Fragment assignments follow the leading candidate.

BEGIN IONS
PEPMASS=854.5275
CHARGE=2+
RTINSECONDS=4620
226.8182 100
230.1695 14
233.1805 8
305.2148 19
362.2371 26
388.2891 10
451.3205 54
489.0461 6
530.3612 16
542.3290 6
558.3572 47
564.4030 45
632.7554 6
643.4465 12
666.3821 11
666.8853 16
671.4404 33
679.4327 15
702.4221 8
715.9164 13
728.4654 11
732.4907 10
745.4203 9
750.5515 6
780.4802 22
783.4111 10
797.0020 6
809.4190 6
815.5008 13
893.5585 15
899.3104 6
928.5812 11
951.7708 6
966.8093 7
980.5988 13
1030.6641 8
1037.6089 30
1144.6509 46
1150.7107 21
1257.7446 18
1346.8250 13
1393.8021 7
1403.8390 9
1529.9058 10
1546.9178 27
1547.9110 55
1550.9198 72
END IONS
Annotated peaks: 305.2148 = whole tag, 362.2371 = b1, 451.3205 = y1, 530.3612 = a3, 558.3572 = b3, 564.4030 = y2, 643.4465 = a4, 671.4404 = b4, 679.4327 = y3, 728.4654 = b5, 780.4802 = y4, 815.5008 = b6, 893.5585 = y5, 928.5812 = b7, 980.5988 = y6, 1037.6089 = y7, 1144.6509 = b9, 1150.7107 = y8, 1257.7446 = b10, 1346.8250 = y10
Match: [TMTpro]-GPVIGSLTDIK[TMTpro]
Confidence: 99%
Formula: C65[13C]14H136N14[15N]4O22; Theoretical neutral mass: 1707.0428 Da; Precursor mass error: -1.4 ppm; Share of listed intensity explained: 52%; Protein match: Putative GTP cyclohydrolase, riboflavin biosynthesis (Bd1533, Q6MMU0); Protein positions: 34-44; Neutral mass: 1707.040 Da; Stretches of unproven order: P2-V3

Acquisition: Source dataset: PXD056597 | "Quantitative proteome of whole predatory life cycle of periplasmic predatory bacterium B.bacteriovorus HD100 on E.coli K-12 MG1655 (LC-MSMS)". The sample originates from Bdellovibrio bacteriovorus HD100. Conditions of this sample: strain: HD100 and K-12 MG1655; material: cell pellet; genotype: wild type; medium: Ca/HEPES buffer. Enzymatic digestion was performed using trypsin. The experiment used Orbitrap Fusion Lumos as its mass spectrometer.